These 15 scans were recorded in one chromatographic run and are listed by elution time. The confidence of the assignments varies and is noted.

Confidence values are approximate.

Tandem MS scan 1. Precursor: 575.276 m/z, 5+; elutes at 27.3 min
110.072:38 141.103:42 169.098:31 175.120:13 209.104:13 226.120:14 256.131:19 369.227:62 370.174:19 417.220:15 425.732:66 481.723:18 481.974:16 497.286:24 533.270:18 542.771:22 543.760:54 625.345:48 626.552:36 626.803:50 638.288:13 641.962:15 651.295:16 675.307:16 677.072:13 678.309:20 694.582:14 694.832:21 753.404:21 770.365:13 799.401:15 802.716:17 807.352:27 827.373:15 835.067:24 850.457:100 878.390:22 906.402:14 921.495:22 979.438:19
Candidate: unassigned

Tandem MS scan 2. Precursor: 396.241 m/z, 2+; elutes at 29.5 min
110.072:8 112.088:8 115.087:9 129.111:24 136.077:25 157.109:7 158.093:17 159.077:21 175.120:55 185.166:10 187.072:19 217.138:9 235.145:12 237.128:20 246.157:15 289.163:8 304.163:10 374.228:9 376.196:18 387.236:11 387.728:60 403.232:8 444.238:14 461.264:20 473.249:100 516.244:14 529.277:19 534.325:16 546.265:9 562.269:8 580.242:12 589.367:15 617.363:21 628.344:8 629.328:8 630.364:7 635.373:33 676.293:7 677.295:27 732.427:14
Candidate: unknown

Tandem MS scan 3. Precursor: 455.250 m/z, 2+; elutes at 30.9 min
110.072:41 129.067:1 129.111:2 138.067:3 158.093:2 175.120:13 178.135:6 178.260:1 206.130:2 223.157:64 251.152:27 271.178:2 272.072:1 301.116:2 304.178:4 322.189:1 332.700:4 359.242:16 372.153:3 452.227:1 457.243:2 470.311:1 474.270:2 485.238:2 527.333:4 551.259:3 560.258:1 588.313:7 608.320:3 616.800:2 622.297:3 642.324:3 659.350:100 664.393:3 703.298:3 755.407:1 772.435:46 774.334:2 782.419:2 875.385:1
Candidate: HLGDPSKR (30%) / something unlisted (70%)
Explained peaks: 175.12 [y1] | 659.35 [y6] | 772.44 [y7] | 251.15 [b2] | 158.09 [y1-NH3] | 642.32 [y6-NH3] | 755.41 [y7-NH3] | 223.16 [a2] | 110.07 [imm. H]

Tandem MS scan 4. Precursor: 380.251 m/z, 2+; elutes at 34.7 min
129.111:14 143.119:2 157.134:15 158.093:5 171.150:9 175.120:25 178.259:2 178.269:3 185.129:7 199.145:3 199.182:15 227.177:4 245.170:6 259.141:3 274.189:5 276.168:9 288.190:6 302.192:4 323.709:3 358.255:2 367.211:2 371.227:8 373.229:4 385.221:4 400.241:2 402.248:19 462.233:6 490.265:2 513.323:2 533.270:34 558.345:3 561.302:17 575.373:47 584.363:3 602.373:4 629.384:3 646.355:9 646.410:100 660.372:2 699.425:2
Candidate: none found

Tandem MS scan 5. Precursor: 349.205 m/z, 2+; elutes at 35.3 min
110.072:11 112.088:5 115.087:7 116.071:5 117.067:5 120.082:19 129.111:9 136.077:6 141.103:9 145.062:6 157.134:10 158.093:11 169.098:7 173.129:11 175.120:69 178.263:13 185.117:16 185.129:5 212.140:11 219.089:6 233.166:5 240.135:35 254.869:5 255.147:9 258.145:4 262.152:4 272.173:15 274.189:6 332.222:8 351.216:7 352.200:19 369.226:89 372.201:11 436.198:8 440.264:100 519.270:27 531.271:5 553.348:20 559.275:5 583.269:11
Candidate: GSIAPPR (90%)
Modified residues: none
Bond coverage: 5 of 6
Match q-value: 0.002
Protein's organism: Rhizobium etli
Order taken from the database: G1-S2
Explained peaks: 175.12 [y1] | 272.17 [y2] | 369.23 [y3] | 440.26 [y4] | 553.35 [y5] | 145.06 [b2] | 258.15 [b3] | 158.09 [y1-NH3] | 255.15 [y2-NH3] | 351.22 [y3-H2O] | 352.20 [y3-NH3] | 240.14 [b3-H2O] | 117.07 [a2] | 141.10 [int AP-CO] | 157.13 [int IA-CO] | 169.10 [int AP] | 185.13 [int IA] | 112.09 [imm. R-NH3]

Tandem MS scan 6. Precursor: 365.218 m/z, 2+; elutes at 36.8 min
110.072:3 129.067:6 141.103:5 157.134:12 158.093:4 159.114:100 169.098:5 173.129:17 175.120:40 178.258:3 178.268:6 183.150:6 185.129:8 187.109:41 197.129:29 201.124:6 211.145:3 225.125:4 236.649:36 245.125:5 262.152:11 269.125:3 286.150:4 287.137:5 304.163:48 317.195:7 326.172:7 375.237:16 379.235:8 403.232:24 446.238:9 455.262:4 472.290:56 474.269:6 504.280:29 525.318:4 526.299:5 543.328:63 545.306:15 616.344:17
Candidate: SVAPISR (90%)
Modified residues: none
Bond coverage: 5 of 6
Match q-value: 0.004
Protein's organism: Rhizobium etli
Order taken from the database: S1-V2
Explained peaks: 175.12 [y1] | 262.15 [y2] | 375.24 [y3] | 472.29 [y4] | 236.65 [y4++] | 543.33 [y5] | 187.11 [b2] | 158.09 [y1-NH3] | 245.13 [y2-NH3] | 455.26 [y4-NH3] | 525.32 [y5-H2O] | 526.30 [y5-NH3] | 169.10 [b2-H2O] | 159.11 [a2] | 173.13 [int IS-CO] | 183.15 [int PI-CO] | 201.12 [int IS] | 211.15 [int PI]

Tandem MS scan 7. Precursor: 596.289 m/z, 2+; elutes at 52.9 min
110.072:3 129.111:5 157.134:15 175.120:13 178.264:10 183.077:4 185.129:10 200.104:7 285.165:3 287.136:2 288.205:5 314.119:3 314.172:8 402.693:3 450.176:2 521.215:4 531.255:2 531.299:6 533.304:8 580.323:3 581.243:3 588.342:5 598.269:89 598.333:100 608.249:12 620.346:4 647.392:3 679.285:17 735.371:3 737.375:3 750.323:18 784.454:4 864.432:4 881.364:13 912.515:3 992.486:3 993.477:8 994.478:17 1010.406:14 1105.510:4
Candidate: none found

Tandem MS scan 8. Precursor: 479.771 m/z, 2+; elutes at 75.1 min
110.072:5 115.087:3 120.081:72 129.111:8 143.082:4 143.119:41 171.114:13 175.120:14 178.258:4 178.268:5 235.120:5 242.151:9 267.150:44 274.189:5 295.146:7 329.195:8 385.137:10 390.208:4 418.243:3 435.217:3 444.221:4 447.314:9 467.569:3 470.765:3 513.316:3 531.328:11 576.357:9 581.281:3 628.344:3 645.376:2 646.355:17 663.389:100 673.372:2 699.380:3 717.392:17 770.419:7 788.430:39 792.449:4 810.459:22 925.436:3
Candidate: IGAAGTIEAR (40%) / IAGAGTIEAR (10%) / something unlisted (50%)
The order of two neighbouring residues is in doubt.
Explained peaks, assuming the first: 175.12 [y1] | 646.36 [y6] | 717.39 [y7] | 788.43 [y8] | 171.11 [b2] | 242.15 [b3] | 628.34 [y6-H2O] | 699.38 [y7-H2O] | 770.42 [y8-H2O] | 143.12 [a2] | 470.77 [prec-H2O++]

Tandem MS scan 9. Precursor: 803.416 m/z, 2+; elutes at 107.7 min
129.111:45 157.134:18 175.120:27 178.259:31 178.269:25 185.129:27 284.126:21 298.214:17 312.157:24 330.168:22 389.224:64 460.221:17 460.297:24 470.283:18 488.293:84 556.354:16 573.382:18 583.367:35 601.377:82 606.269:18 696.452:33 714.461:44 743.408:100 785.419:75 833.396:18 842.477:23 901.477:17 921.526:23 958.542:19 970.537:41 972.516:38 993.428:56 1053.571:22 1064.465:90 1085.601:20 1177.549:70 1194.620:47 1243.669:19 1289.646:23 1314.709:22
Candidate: QYASAIAEQNLELR (85%) / something unlisted (15%)
Modified residues: none
Bond coverage: 6 of 13
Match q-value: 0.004
Protein's organism: Rhizobium etli
Order taken from the database: Q1-Y2, S4-A5, E8-L13
Explained peaks: 175.12 [y1] | 901.48 [y7] | 972.52 [y8] | 1085.60 [y9] | 1243.67 [y11] | 1314.71 [y12]

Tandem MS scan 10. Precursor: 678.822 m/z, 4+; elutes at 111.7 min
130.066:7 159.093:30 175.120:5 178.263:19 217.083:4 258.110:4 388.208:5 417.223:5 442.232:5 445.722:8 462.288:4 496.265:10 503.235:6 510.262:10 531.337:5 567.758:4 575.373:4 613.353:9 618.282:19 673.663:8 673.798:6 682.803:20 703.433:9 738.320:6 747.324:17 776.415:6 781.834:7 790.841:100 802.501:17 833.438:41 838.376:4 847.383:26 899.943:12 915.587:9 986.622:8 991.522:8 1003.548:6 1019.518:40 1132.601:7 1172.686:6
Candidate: no peptide assigned

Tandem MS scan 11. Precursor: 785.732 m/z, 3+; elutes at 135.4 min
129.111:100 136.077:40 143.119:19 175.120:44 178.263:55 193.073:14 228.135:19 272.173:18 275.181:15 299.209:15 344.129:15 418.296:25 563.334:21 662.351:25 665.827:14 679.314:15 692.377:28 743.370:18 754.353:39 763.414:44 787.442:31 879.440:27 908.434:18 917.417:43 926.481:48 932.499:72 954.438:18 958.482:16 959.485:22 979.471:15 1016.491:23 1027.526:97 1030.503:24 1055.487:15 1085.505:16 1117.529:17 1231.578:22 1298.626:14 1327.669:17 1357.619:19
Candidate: RGPAGASVSGVETEVAQLENMPR (40%) / something unlisted (60%)
Explained peaks: 175.12 [y1] | 272.17 [y2] | 958.48 [y8] | 1298.63 [b14] | 129.11 [a1]

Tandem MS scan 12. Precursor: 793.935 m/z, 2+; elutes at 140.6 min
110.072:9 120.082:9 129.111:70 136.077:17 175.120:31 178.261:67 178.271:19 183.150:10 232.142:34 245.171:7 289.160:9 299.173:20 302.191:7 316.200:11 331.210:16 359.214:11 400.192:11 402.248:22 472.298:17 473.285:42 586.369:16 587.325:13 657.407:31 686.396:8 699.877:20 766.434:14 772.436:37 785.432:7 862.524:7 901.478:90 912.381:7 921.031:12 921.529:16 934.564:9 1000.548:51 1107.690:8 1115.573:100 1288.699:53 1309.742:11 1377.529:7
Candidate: unassigned

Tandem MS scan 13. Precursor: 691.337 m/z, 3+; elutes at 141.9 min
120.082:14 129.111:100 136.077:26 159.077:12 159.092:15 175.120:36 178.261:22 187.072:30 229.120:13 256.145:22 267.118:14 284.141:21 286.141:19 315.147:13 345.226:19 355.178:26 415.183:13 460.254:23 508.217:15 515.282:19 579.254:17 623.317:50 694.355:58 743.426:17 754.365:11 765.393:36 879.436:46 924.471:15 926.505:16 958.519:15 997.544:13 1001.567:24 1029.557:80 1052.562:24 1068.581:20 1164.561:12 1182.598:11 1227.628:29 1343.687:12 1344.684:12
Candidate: no reliable match

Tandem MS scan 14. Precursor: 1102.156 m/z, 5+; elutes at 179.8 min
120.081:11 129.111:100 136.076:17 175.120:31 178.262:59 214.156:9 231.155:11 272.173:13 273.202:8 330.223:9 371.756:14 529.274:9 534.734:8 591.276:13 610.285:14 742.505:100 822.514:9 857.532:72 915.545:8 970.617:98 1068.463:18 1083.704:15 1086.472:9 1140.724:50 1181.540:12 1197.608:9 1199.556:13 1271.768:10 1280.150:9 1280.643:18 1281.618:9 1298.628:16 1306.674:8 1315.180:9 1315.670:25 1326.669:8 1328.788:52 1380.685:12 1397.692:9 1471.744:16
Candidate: not identified

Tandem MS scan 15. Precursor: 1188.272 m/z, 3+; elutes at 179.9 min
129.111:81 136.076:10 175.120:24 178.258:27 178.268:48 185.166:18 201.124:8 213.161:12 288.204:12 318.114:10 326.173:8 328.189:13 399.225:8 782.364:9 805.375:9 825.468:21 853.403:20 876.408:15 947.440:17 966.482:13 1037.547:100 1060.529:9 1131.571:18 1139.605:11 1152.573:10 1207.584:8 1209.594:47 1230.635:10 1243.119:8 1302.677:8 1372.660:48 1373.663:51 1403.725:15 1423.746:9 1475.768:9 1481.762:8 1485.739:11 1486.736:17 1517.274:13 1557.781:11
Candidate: unassigned

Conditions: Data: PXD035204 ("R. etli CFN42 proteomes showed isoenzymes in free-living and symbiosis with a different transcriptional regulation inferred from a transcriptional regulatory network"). This one is from Rhizobium etli CFN 42. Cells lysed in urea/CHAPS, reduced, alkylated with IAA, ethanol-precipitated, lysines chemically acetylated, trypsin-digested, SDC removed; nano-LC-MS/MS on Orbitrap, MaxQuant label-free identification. Experimental condition: strain: CFN42; material: bacteroids from root nodules; setting: symbiosis with Phaseolus vulgaris; time: 18 days post-inoculation. The proteins were cleaved with trypsin. Spectra were recorded on LTQ using HCD fragmentation.